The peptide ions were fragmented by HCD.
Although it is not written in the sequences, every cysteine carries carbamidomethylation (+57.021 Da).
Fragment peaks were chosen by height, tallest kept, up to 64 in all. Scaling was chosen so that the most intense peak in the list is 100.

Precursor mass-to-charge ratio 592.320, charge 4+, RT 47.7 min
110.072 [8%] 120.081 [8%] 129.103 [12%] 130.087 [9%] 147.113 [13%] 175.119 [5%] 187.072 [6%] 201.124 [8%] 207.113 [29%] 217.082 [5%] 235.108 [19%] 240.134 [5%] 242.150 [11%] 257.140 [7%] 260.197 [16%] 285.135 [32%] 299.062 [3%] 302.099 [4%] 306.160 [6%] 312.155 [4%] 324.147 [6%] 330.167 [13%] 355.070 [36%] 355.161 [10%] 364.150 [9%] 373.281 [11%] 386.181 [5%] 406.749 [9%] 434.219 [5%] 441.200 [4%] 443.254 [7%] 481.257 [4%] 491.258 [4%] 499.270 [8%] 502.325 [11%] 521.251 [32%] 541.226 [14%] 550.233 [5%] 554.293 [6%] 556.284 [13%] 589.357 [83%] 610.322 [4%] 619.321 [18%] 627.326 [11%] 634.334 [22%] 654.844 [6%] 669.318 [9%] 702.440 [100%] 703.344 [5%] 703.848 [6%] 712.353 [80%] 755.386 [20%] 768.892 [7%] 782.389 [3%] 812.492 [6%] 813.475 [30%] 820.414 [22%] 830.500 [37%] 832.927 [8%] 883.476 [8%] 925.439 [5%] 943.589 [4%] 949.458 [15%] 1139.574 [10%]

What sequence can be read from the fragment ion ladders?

The precursor ion (m/z 592.320, charge 4+) has a neutral mass of 2365.251 Da.

y series read C-terminus first; origin at water plus a proton (19.018):
y1 147.113: +128.095 = K
y2 260.197: +113.084 = L/I
y3 373.281: +113.084 = L/I
y4 502.325: +129.044 = E
y5 589.357: +87.032 = S
y6 702.440: +113.083 = L/I
y7 830.500: +128.060 = Q
y8 943.589: +113.089 = L/I
What is left from the last y ion to MH+: 1422.67 = an open gap

The b ladder begins at 1.007 (a proton) and is read from the N-terminus:
b2 285.135: +284.128 = perhaps F + H (order unknown)
b3 386.181: +101.046 = T
b4 499.270: +113.089 = L/I
b5 556.284: +57.014 = G
b6 627.326: +71.042 = A
b7 755.386: +128.060 = Q
b8 883.476: +128.090 = K

The complement of y 943.589 lies 540.20 from b 883.476: an open gap

Sequence with mass gaps: (284.128 Da)TLGAQK(540.20 Da)LQLSELLK. Read L as L or I.

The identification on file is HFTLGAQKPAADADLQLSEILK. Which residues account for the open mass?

The gap of 284.128 is HF, calculated 284.127.
The gap of 540.20 is PAADAD, calculated 540.218.
Whole peptide: calculated 2365.264 Da, measured 2365.251.

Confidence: 90%
Assignments: 147.11 [y1] | 260.20 [y2] | 373.28 [y3] | 502.33 [y4] | 589.36 [y5] | 702.44 [y6] | 830.50 [y7] | 943.59 [y8] | 285.14 [b2] | 386.18 [b3] | 499.27 [b4] | 556.28 [b5] | 627.33 [b6] | 755.39 [b7] | 883.48 [b8] | 619.32 [b12++] | 654.84 [b13++] | 712.35 [b14++] | 768.89 [b15++] | 832.93 [b16++] | 129.10 [y1-H2O] | 130.09 [y1-NH3] | 812.49 [y7-H2O] | 813.48 [y7-NH3] | 406.75 [y7-H2O++] | 481.26 [b4-H2O] | 610.32 [b12-H2O++] | 703.34 [b14-H2O++] | 257.14 [a2] | 187.07 [int AD] | 201.12 [int LS] | 217.08 [int SE] | 240.13 [int PAA] | 242.15 [int LQ] | 302.10 [int DAD] | 312.16 [int LSE-H2O] | 330.17 [int LSE] | 355.16 [int PAAD] | 443.25 [int LSEI] | 541.23 [int PAADAD] | 110.07 [imm(H)] | 120.08 [imm(F)] | 703.85 [b14-H2O++ isotope]